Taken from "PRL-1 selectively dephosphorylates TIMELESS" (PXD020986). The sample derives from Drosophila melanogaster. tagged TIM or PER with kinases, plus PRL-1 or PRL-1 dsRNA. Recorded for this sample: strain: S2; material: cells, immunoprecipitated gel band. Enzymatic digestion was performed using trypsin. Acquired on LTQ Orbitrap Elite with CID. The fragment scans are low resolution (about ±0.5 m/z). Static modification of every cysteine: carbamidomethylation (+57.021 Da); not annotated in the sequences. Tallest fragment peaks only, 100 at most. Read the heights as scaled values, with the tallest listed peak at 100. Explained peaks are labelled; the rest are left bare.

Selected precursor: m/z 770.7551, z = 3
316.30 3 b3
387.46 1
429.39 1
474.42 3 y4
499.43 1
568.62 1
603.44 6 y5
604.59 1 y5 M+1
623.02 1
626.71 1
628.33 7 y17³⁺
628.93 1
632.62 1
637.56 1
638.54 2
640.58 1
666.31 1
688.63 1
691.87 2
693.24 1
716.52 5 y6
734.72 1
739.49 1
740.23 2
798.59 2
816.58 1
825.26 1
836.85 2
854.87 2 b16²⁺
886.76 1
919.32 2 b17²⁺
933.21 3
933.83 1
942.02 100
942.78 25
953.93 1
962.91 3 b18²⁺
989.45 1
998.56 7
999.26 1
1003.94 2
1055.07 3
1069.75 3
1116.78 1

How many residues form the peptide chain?
It has 21 residues.

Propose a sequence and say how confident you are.
- SDLIPLLENAKDDAVLESVIR, probability 0.99

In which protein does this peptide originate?
Protein timeless (tim, P49021), residues 64 to 84.